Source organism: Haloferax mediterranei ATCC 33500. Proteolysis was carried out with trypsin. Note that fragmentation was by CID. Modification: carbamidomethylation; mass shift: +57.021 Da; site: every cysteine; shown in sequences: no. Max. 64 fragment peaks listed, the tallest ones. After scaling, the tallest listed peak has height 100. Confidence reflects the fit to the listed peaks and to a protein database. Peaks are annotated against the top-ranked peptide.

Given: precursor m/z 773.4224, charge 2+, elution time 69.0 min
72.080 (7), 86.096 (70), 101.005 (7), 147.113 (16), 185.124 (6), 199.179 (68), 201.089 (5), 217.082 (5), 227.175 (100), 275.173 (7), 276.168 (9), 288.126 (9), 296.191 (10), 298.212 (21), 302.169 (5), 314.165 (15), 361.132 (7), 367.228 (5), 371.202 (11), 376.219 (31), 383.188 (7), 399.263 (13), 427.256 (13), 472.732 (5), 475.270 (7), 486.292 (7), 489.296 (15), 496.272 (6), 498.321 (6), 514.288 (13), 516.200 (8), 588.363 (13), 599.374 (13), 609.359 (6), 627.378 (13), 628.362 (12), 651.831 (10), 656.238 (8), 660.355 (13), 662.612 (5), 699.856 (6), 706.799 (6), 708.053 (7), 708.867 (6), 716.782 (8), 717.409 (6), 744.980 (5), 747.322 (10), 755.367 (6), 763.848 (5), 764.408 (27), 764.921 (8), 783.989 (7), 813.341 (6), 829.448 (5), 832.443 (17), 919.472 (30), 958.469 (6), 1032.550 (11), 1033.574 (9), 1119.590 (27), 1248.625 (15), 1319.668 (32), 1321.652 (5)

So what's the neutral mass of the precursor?
From (m/z − 1.00728) × 2 we get 1544.830 Da.

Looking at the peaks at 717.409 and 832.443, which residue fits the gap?
Between the peaks lies a gap of 115.034, matching aspartate (D), for which the residue mass is 115.027.

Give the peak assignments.
y1+ at 147.113, y2+ at 275.173, y3+ at 376.219, y4+ at 489.296, y5+ at 588.363, y6+ at 717.409, y7+ at 832.443, y8+ at 919.472, y9+ at 1032.550, y10+ at 1119.590, y11+ at 1248.625, y12+ at 1319.668, b2+ at 227.175, b3+ at 298.212, b4+ at 427.256, b5+ at 514.288, b6+ at 627.378, b9+ at 958.469, y12-NH3++ at 651.831, b5-H2O+ at 496.272, b6-H2O+ at 609.359, a2+ at 199.179, a4+ at 399.263, a5+ at 486.292, a6+ at 599.374, parent-H2O++ at 764.408, parent-NH3++ at 764.921, internal ES at 217.082, immonium V at 72.080, immonium L/I at 86.096

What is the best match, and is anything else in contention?
ILAESLSDEVLTQK
Certainty: high